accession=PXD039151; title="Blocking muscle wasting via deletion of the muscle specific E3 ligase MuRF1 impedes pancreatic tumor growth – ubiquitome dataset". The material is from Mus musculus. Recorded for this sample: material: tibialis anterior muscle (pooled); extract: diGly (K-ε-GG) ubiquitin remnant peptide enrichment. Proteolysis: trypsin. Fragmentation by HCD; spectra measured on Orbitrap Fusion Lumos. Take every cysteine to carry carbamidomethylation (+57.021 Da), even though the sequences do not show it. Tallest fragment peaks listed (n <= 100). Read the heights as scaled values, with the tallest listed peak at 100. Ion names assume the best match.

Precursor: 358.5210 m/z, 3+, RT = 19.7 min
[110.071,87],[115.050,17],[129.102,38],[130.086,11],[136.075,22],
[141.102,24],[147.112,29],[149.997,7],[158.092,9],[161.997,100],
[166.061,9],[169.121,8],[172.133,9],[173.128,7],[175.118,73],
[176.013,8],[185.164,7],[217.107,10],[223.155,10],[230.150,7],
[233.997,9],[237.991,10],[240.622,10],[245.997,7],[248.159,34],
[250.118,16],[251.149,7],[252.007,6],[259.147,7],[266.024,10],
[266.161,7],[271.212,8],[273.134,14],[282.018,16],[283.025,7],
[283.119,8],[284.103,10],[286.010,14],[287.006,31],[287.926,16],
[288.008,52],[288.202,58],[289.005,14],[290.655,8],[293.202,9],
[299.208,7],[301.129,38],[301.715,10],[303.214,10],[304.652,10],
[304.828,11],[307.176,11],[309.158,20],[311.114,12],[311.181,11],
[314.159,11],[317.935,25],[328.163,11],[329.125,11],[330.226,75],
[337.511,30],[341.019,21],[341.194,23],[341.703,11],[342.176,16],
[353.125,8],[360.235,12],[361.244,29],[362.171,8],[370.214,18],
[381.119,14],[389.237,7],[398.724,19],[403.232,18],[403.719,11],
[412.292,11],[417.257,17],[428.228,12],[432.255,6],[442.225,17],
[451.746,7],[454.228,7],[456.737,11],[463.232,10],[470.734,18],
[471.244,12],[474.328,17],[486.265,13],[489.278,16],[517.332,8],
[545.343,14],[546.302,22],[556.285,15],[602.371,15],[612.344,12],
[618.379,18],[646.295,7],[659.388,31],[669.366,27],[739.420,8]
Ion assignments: 175.118 y1 +R | 417.257 y2 +K(+114.04) | 546.302 y3 +E | 659.388 y4 +I | 398.724 y5++ +H | 158.092 y1-NH3 | 471.244 y6-H2O++ | 250.118 a2 | 110.071 H immonium | 136.075 Y immonium
First choice: NYHIEK(+114.04)R
Est. probability: 98%
Alternatives: none found
Modified residues: a diglycine remnant of ubiquitin on K6 | Chemical formula: C46H72N16O14 | Calculated monoisotopic mass: 1072.5414 Da | Precursor mass error: -0.2 ppm | Intensity explained: 18% | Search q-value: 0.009 | Protein: Titin (Ttn, A2ASS6) | Protein positions: 28100-28106 | Order taken from the database: N1-Y2